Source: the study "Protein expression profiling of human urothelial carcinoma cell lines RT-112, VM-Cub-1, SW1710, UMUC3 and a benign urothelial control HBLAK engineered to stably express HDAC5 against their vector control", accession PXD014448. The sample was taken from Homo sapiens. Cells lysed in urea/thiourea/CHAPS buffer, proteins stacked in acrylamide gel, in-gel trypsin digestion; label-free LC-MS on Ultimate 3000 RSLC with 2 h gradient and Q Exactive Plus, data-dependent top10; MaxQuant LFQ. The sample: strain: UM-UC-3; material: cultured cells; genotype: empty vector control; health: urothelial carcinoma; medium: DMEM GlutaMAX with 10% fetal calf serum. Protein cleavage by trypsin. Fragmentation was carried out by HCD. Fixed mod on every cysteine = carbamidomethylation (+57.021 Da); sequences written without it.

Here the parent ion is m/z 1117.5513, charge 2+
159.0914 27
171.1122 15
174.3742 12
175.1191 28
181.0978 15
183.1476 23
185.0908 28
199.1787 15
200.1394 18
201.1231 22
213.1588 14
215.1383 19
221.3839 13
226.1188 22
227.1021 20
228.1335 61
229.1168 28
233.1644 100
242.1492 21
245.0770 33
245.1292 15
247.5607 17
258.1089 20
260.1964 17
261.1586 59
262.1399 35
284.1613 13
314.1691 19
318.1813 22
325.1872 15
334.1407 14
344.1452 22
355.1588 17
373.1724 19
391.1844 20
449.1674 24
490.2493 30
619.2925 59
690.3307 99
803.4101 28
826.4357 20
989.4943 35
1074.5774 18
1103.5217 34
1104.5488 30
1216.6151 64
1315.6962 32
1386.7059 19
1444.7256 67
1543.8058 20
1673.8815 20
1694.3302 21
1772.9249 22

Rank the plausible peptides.
LFGEDEVEVLNWLAEVEDK, probability 0.99

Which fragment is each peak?
159.0914: W immonium
200.1394: int(LN-28)
201.1231: int(EV-28)
213.1588: int(VL)
228.1335: int(LN)
229.1168: int(EV)
233.1644: a2
245.0770: int(ED)
261.1586: b2
262.1399: y2
314.1691: int(LAE)
318.1813: b3
334.1407: int(FGE)
344.1452: int(DEV)
373.1724: y3-18
391.1844: y3
449.1674: int(FGED)
490.2493: y4
619.2925: y5
690.3307: y6
803.4101: y7
989.4943: y8
1103.5217: y9
1216.6151: y10
1315.6962: y11
1444.7256: y12
1543.8058: y13

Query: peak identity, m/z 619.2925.
What appears at m/z 619.2925 is y5, namely the last 5 residues (EVEDK), charge 1+.